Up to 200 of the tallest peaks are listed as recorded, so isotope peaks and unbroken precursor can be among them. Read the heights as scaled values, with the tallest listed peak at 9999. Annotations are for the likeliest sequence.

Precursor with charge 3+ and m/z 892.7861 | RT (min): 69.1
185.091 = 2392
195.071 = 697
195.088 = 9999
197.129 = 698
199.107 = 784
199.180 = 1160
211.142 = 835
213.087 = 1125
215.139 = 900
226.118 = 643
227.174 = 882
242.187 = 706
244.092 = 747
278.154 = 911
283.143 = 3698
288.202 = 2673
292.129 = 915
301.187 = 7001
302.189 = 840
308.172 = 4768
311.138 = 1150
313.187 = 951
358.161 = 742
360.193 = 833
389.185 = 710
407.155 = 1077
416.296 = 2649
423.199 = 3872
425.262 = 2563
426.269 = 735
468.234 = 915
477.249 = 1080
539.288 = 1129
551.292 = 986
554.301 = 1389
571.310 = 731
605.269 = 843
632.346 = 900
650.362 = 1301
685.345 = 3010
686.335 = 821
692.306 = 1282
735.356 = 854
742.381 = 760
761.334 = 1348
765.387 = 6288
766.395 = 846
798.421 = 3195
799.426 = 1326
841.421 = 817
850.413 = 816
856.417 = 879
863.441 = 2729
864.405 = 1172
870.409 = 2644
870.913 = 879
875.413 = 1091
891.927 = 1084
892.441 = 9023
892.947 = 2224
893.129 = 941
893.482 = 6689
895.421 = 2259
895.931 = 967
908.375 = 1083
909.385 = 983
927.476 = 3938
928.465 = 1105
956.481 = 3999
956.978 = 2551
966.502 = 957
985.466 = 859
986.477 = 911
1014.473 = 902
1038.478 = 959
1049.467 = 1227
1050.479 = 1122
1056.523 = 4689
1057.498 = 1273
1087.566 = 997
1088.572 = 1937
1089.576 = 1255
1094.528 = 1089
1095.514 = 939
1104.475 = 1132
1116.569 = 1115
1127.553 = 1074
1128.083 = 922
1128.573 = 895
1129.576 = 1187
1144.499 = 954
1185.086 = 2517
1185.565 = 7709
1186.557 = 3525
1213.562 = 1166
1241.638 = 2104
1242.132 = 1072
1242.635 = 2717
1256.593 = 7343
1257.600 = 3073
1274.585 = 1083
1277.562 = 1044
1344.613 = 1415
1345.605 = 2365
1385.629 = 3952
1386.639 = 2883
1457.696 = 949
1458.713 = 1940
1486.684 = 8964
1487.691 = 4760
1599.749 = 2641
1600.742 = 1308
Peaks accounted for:
288.202  y2 +IR
425.262  y3 +H
554.301  y4 +E
685.345  y5 +M
798.421  y6 +L
927.476  y7 +E
1056.523  y8 +E
1185.565  y9 +E
1256.593  y10 +A
1385.629  y11 +E
1486.684  y12 +T
1599.749  y13 +I
956.481  y16^2+ +PSK
1185.086  y20^2+
1241.638  y21^2+ +L
195.088  b2 +GH
308.172  b3 +L
423.199  b4 +D
551.292  b5 +K
650.362  b6 +V
765.387  b7 +D
539.288  b10^2+ +PSK
632.346  b6-18
185.091  internal PS
197.129  internal IT-18
213.087  internal DP
215.139  internal IT
242.187  internal KI
313.187  internal PSK
426.269  internal PSKI
766.395  b7 isotope
799.426  y6 isotope
956.978  y16^2+ isotope
1242.132  y21^2+ isotope
1242.635  y21^2+ 2nd isotope
1257.600  y10 isotope
1386.639  y11 isotope
1487.691  y12 isotope
1600.742  y13 isotope
Top hit: GHLDKVDPSKITEAEEELMEHIR
Assignment confidence: 99%
Mods: none
Elemental formula: C114H186N32O40S
Share of listed intensity explained: 52%
Bonds covered: 18 of 22
Species: Dreissena polymorpha
Neutral mass: 2675.336 Da
Order not shown by the fragments: G1-H2, P8-K10, I22-R23

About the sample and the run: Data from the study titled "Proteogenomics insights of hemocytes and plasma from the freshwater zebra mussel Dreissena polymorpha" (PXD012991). The biological material was derived from Dreissena polymorpha. The digesting enzyme was trypsin. Spectra from Q Exactive.